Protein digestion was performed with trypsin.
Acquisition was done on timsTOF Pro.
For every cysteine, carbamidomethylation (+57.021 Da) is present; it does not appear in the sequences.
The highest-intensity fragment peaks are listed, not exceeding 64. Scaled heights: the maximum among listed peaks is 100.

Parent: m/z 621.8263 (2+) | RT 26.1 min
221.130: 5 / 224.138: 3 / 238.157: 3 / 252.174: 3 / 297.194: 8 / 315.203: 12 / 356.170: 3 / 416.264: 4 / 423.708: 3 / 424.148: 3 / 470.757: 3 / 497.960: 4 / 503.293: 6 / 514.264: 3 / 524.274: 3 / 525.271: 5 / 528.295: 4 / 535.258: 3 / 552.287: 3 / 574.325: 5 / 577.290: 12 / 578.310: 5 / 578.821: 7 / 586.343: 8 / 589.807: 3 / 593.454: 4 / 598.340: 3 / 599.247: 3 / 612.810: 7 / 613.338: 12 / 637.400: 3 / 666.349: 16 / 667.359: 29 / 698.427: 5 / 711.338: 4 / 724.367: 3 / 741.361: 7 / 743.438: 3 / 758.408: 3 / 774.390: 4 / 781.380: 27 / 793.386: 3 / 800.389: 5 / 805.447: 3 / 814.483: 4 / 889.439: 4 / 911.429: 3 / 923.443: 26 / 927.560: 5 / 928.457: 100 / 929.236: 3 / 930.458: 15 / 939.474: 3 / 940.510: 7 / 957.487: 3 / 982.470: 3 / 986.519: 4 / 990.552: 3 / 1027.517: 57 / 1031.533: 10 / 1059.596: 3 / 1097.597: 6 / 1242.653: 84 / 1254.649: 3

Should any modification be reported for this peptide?
The answer is no.

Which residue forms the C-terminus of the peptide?
Arginine (R).

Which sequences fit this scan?
SKVFDYSLQR
Match confidence: secure, 99%
Could also be: none found

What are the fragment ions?
297.194 b3-H2O+; 315.203 b3+; 416.264 y3+; 503.293 y4+; 514.264 y8++; 577.290 b5+; 578.310 y9++; 612.810 p-H2O++; 666.349 y5+; 781.380 y6+; 911.429 y7-NH3+; 923.443 b8-NH3+; 928.457 y7+; 1027.517 y8+; 1242.653 p+